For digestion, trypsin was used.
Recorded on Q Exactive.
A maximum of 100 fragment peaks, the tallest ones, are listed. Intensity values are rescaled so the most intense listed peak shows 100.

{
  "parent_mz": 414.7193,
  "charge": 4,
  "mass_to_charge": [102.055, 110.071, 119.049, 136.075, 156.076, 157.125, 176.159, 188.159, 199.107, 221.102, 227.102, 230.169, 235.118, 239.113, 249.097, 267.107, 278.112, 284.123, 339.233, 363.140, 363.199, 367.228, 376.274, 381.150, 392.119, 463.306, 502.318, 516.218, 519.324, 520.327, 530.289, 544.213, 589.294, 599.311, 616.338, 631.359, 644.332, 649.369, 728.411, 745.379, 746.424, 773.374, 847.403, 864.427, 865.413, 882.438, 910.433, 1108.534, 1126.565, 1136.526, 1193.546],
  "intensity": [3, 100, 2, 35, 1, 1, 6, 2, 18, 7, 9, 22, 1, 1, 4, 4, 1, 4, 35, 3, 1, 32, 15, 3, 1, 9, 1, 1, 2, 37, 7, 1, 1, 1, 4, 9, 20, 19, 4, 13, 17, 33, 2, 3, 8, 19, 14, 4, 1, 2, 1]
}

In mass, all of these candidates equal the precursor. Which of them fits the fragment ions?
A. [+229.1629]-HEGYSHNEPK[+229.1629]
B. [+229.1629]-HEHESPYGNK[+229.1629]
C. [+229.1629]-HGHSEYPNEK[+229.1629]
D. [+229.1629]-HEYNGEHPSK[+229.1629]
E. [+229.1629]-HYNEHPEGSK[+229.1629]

Answer: E
Matched b and y ion counts: 2 for A, 2 for B, 2 for C, 5 for D and 13 for E.

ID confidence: 99%
Annotation:
- 376.274: y1
- 463.306: y2
- 520.327: y3
- 649.369: y4
- 746.424: y5
- 1126.565: y8
- 367.228: b1
- 530.289: b2
- 644.332: b3
- 773.374: b4
- 910.433: b5
- 1136.526: b7
- 1193.546: b8
- 502.318: y3-18
- 631.359: y4-18
- 728.411: y5-18
- 339.233: a1
- 616.338: a3
- 745.379: a4
- 882.438: a5
- 1108.534: a7
- 199.107: internal PE-28
- 227.102: internal PE
- 235.118: internal HP
- 239.113: internal EH-28
- 249.097: internal EH-18
- 267.107: internal EH
- 278.112: internal YN
- 284.123: internal PEG
- 363.140: internal NEH-18
- 381.150: internal NEH
- 544.213: internal YNEH
- 102.055: E immonium
- 110.071: H immonium
- 136.075: Y immonium
- 230.169: whole tag